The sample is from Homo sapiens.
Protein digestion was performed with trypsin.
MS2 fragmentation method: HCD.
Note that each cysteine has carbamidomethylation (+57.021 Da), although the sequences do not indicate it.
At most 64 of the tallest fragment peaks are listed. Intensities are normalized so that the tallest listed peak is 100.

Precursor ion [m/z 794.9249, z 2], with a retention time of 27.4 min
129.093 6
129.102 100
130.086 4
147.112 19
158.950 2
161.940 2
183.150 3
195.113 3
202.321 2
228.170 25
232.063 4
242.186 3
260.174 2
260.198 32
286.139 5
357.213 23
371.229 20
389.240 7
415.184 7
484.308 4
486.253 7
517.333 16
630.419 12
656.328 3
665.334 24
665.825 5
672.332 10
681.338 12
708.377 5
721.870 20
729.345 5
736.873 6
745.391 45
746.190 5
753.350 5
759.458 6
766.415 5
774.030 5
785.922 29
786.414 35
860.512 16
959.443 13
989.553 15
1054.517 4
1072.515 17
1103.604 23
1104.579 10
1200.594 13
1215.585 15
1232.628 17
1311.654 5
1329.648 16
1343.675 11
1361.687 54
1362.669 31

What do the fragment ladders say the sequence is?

Converting the precursor at m/z 794.9249 (2+) to neutral mass gives 1587.835 Da.

y series, read from the C-terminus, beginning at water plus a proton (19.018):
y1 147.112: +128.094 = K
y2 260.198: +113.086 = L/I
y3 389.240: +129.042 = E
y4 517.333: +128.093 = K
y5 630.419: +113.086 = L/I
y6 759.458: +129.039 = E
y7 860.512: +101.054 = T
y8 989.553: +129.041 = E
y9 1103.604: +114.051 = N
y10 1232.628: +129.024 = E
y11 1361.687: +129.059 = E
Beyond the last y ion, up to the whole peptide (MH+): 227.16 = a gap, perhaps A + R, or K + V

Stepping through the b ions from the N-terminus, beginning from a proton (1.007):
b2 228.170: +227.163 = a gap, perhaps K + V
b3 357.213: +129.043 = E
b4 486.253: +129.040 = E
b6 729.345: +243.092 = a gap, perhaps D + Q, or E + N, or G + W
b8 959.443: +230.098 = a gap, perhaps E + T, or M + V
b9 1072.515: +113.072 = L/I
b10 1200.594: +128.079 = K
b11 1329.648: +129.054 = E
Delta mass, final b ion to full peptide (MH+ minus water): 241.18 = a gap, perhaps K + L/I

What the steps support is {227.163}EENETELKELK; they leave the rest open. L stands for leucine or isoleucine, which have the same mass.

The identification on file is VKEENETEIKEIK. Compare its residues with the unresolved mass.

VK weighs 227.163, for the gap of 227.163.
Whole peptide: calculated 1587.836 Da, measured 1587.835.

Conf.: high, 99%
Fragment assignments: 129.102 -> y1-H2O+, 1361.687 -> y11+, 745.391 -> y12++, 786.414 -> precursor-NH3++, 260.198 -> y2+, 785.922 -> precursor-H2O++, 228.170 -> b2+, 665.334 -> b11++, 1103.604 -> y9+, 357.213 -> b3+, 371.229 -> y3-H2O+, 721.870 -> b12++, 147.112 -> y1+, 1072.515 -> b9+, 1232.628 -> y10+, 860.512 -> y7+, 517.333 -> y4+, 1329.648 -> b11+, 989.553 -> y8+, 959.443 -> b8+, 1200.594 -> b10+, 681.338 -> y11++, 630.419 -> y5+, 1343.675 -> y11-H2O+, 672.332 -> y11-H2O++, 389.240 -> y3+, 486.253 -> b4+, 736.873 -> y12-NH3++, 759.458 -> y6+, 729.345 -> b6+, 1311.654 -> b11-H2O+, 1054.517 -> b9-H2O+, 130.086 -> y1-NH3+, 656.328 -> b11-H2O++, 242.186 -> y2-H2O+